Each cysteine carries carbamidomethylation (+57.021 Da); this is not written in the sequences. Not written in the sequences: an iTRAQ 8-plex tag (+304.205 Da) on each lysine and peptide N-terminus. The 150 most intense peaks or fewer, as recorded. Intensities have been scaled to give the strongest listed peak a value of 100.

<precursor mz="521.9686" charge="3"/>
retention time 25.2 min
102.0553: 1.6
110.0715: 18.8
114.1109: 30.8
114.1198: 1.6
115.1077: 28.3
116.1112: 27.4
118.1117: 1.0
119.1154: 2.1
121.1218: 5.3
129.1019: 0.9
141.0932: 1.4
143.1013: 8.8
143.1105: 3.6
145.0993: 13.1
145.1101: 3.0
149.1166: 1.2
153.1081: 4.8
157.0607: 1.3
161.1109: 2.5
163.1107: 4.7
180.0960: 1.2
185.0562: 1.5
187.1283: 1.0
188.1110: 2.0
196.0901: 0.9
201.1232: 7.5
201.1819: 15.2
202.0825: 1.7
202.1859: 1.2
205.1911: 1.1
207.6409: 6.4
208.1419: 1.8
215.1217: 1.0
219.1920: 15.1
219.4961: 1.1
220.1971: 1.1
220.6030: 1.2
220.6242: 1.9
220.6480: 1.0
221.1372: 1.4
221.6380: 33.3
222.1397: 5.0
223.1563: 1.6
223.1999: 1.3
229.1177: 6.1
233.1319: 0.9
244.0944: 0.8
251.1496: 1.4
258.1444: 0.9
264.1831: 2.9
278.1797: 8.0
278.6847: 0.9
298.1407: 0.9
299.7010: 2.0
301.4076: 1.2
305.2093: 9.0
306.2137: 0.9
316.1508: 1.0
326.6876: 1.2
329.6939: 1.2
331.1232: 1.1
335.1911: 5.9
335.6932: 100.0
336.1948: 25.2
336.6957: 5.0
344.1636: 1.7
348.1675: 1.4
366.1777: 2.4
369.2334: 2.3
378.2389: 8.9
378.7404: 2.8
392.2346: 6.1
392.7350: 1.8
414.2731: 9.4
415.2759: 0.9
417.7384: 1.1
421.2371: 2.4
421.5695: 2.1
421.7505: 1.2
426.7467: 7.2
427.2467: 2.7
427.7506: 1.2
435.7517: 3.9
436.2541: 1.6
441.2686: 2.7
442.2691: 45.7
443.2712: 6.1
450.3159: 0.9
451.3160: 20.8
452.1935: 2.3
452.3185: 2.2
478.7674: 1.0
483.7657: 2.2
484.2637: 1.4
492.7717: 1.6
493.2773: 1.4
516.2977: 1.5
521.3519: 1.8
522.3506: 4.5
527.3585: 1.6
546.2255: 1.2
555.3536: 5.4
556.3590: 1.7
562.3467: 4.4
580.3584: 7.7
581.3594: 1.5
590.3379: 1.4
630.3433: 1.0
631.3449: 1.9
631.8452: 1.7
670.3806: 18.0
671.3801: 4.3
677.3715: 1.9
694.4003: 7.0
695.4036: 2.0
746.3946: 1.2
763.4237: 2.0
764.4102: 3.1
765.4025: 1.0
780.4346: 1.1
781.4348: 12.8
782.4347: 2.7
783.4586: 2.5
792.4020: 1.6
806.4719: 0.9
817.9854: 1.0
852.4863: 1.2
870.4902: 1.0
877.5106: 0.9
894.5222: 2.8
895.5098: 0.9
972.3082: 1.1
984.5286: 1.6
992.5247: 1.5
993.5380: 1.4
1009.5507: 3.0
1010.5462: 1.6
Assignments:
| m/z | ion |
|---|---|
| 102.06 | E immonium |
| 110.07 | H immonium |
| 114.11 | reporter |
| 114.12 | reporter |
| 115.11 | reporter |
| 116.11 | reporter |
| 118.11 | reporter |
| 119.12 | reporter |
| 121.12 | reporter |
| 201.12 | internal IS |
| 202.08 | internal SN |
| 221.64 | b(1)(2+) |
| 222.14 | b(1)(2+)+i |
| 229.12 | internal ID |
| 278.18 | b(2)(2+) |
| 298.14 | internal DIS-H2O |
| 305.21 | cleaved tag |
| 306.21 | cleaved tag+i |
| 316.15 | internal DIS |
| 326.69 | b(3)-H2O(2+) |
| 331.12 | internal SNE |
| 335.69 | b(3)(2+) |
| 336.19 | b(3)(2+)+i |
| 336.70 | b(3)(2+)+2i |
| 392.23 | b(4)(2+) |
| 392.74 | b(4)(2+)+i |
| 414.27 | a(1) |
| 415.28 | a(1)+i |
| 426.75 | b(5)-H2O(2+) |
| 427.25 | b(5)-H2O(2+)+i |
| 427.75 | b(5)-H2O(2+)+2i |
| 435.75 | b(5)(2+) |
| 436.25 | b(5)(2+)+i |
| 442.27 | b(1) |
| 443.27 | b(1)+i |
| 451.32 | y(1) |
| 452.32 | y(1)+i |
| 483.77 | b(6)-H2O(2+) |
| 484.26 | b(6)-H2O(2+)+i |
| 492.77 | b(6)(2+) |
| 493.28 | b(6)(2+)+i |
| 516.30 | p-NH3(3+) |
| 527.36 | a(2) |
| 555.35 | b(2) |
| 556.36 | b(2)+i |
| 562.35 | y(2)-H2O |
| 580.36 | y(2) |
| 581.36 | y(2)+i |
| 670.38 | b(3) |
| 671.38 | b(3)+i |
| 677.37 | y(3)-NH3 |
| 694.40 | y(3) |
| 695.40 | y(3)+i |
| 763.42 | y(4)-H2O |
| 764.41 | y(4)-NH3 |
| 781.43 | y(4) |
| 782.43 | y(4)+i |
| 783.46 | b(4) |
| 852.49 | b(5)-H2O |
| 870.49 | b(5) |
| 894.52 | y(5) |
| 984.53 | b(6) |
| 992.52 | y(6)-NH3 |
| 1009.55 | y(6) |
| 1010.55 | y(6)+i |
Sequences that fit:
1. HIDISNEK 99%
Chemical formula: C54[13C]14H114N18[15N]2O21
Precursor mass error: -2.4 ppm
Matched intensity: 75%
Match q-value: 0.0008
Measured neutral mass: 1562.884 Da

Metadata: The biological material was derived from Penaeus vannamei. The sample: material: hepatopancreas; treatment: white spot syndrome virus infection; time: 12 h post infection. Digest: trypsin. Data acquired on Q Exactive HF.